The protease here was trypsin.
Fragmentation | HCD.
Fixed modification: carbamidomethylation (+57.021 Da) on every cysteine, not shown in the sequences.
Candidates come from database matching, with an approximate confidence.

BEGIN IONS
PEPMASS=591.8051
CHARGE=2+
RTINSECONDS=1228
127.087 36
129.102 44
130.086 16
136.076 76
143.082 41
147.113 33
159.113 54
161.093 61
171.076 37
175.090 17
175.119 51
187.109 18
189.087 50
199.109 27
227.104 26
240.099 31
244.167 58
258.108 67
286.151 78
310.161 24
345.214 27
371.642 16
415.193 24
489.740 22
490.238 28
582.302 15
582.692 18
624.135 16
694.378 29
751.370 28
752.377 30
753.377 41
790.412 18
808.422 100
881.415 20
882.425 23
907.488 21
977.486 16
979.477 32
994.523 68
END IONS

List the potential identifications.
STSVNTTFTPK (confidence 99%)

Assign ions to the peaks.
129.10 is y1-H2O+, 130.09 is y1-NH3+, 147.11 is y1+, 159.11 is SV-CO internal, 161.09 is a2+, 171.08 is b2-H2O+, 187.11 is SV internal, 189.09 is b2+, 199.11 is TP internal, 244.17 is y2+, 258.11 is b3-H2O+, 345.21 is y3+, 694.38 is y6+, 790.41 is y7-H2O+, 808.42 is y7+, 907.49 is y8+, 994.52 is y9+

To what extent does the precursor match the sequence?
The mass error is +2.4 ppm, as the calculated m/z is 591.8037.

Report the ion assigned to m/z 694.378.
m/z: 694.378 | Ion: y6+ | Description: the last 6 residues (TTFTPK), charge 1+